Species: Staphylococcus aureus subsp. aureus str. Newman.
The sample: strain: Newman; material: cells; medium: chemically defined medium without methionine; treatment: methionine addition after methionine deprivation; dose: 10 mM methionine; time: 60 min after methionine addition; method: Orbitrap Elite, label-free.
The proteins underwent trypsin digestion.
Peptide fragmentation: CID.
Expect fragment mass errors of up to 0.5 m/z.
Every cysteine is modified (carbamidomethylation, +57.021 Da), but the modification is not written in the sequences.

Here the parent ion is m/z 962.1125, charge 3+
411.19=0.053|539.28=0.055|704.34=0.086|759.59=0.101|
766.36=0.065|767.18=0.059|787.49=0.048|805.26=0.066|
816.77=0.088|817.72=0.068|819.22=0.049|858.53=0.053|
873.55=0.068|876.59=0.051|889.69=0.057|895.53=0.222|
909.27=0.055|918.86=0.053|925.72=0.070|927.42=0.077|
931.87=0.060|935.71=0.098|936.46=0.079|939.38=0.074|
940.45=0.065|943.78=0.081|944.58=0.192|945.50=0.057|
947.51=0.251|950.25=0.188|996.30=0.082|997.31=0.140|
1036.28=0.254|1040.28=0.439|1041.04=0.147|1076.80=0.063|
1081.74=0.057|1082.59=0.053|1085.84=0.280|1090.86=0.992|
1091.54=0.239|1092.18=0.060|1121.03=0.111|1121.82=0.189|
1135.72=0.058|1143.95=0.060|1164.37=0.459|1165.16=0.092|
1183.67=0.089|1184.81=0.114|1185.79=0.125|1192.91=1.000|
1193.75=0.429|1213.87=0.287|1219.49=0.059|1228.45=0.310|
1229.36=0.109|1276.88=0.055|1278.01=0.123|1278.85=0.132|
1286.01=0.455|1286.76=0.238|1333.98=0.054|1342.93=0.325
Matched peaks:
947.51	y17++
1040.28	y19++ +SV
1090.86	y20++ +T
1164.37	y21++ +F
1192.91	y22++ +G
1228.45	y23++ +A
1286.01	y24++ +D
1342.93	y25++ +I
895.53	y25+++
704.34	b7
805.26	b8 +T
1183.67	b22++
411.19	b4-H2O
539.28	b6-H2O
787.49	b8-H2O
997.31	y18++ or b19++
Leading candidate: EAIDAGFTSVM[Oxidation]IDASHSPFEEN[Deamidated]VATTK, probability 65%; else something else, probability 35%
Observed mass: 2883.316 Da